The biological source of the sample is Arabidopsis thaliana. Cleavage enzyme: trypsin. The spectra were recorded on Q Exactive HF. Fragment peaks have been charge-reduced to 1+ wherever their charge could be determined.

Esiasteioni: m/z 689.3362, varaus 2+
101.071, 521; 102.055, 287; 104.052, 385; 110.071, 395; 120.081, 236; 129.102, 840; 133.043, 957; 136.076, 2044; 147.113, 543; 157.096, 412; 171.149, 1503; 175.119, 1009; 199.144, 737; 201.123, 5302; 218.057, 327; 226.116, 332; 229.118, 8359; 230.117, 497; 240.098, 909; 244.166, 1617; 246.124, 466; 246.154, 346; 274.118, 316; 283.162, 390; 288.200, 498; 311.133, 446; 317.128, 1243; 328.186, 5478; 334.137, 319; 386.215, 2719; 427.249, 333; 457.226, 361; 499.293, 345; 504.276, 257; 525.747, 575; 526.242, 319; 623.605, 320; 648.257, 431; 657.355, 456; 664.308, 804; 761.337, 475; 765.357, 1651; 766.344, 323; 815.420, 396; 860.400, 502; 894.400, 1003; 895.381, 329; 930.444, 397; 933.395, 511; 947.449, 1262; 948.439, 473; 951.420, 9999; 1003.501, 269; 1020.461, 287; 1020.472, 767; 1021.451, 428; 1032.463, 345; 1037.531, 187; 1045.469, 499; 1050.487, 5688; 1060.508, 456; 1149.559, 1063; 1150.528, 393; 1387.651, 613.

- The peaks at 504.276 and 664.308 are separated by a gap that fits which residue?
  The spacing of 160.032 matches cysteine (C) with carbamidomethylation, whose residue mass is 160.031.

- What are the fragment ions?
  175.119	y1
288.200	y2
504.276	y4
664.308	y5
765.357	y6
894.400	y7
951.420	y8
1050.487	y9
525.747	y9++
1149.559	y10
229.118	b2
328.186	b3
201.123	a2
129.102	int VG-CO
157.096	int VG
171.149	int VV-CO
199.144	int VV
102.055	immonium E
133.043	immonium C(cam)

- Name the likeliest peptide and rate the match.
  DIVVGETC[Carbamidomethyl]SELR, 0.99

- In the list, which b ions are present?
  b2 and b3.

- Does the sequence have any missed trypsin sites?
  None.

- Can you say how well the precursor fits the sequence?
  Error in ppm: -2.0 (calculated m/z 689.3376).

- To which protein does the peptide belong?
  Actin-related protein 2 (ARP2, Q9LSD6), residues 52 to 63.